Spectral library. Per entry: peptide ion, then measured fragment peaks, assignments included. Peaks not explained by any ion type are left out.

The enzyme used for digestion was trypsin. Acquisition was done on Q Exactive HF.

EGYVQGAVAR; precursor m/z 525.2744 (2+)
1. 473.281:1.00 <y5>
2. 601.340:0.88 <y6>
3. 700.408:0.42 <y7>
4. 175.118:0.41 <y1>
5. 584.312:0.19 <y6-NH3>
6. 350.133:0.17 <b3>
7. 187.071:0.14 <b2>
8. 246.155:0.09 <y2>
9. 332.122:0.06 <b3-H2O>
10. 345.223:0.06 <y3>
11. 228.133:0.03 <int. VQ>
12. 416.259:0.02 <y4>
13. 171.113:0.02 <int. AV>
Chance of being right: 99%

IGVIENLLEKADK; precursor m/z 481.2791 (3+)
1. 664.871:1.00 <y12 2+>
2. 586.826:0.65 <y10 2+>
3. 703.397:0.63 <y6>
4. 1059.561:0.55 <y9>
5. 215.137:0.50 <int. IE-CO>
6. 171.112:0.48 <b2>
7. 930.520:0.47 <y8>
8. 270.180:0.32 <b3>
9. 243.132:0.32 <int. IE>
10. 590.312:0.32 <y5>
11. 147.112:0.31 <y1>
12. 357.175:0.29 <int. IEN>
13. 461.269:0.19 <y4>
14. 333.174:0.16 <y3>
15. 521.277:0.09 <y9-H2O 2+>
16. 143.117:0.09 <a2>
17. 530.283:0.08 <y9 2+>
Chance of being right: 99%

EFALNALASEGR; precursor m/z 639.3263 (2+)
1. 817.411:1.00 <y8>
2. 519.250:0.86 <y5>
3. 703.369:0.85 <y7>
4. 632.332:0.64 <y6>
5. 249.122:0.60 <a2>
6. 930.493:0.44 <y9>
7. 1001.528:0.41 <y10>
8. 175.118:0.40 <y1>
9. 157.133:0.40 <int. AL-CO>
10. 277.117:0.30 <b2>
11. 348.153:0.28 <b3>
12. 448.213:0.27 <y4>
13. 330.143:0.23 <b3-H2O>
14. 185.128:0.22 <int. AL>
15. 232.140:0.15 <y2>
16. 228.133:0.15 <int. LN>
17. 628.304:0.14 <b6-H2O>
Chance of being right: 99%